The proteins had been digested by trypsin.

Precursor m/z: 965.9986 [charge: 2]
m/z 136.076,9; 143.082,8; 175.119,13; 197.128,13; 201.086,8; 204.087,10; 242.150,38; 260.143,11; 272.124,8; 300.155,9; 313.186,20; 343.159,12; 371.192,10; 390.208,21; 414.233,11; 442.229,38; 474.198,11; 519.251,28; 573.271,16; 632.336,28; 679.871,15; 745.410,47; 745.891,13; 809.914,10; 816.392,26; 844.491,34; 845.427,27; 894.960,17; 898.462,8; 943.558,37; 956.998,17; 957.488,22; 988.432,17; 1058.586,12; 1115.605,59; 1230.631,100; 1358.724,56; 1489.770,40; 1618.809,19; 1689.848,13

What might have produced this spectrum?
AAVAEMKDGDVVLLENTR
Reliability: confident
Could also be: none in contention

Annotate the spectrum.
1230.631	y11+
1115.605	y10+
1358.724	y12+
1489.770	y13+
242.150	b3+
442.229	b5+
943.558	y8+
844.491	y7+
632.336	y5+
519.251	y4+
845.427	y15++
816.392	b8+
957.488	precursor-NH3++
390.208	y3+
313.186	b4+
1618.809	y14+
988.432	b10+
894.960	y16++
956.998	precursor-H2O++
573.271	b6+
679.871	y12++
175.119	y1+
1689.848	y15+
1058.586	y9+
414.233	a5+
260.143	internal-MK
809.914	y14++
371.192	internal-AVAE
300.155	internal-VAE
143.082	b2+
272.124	internal-GDV
201.086	internal-AE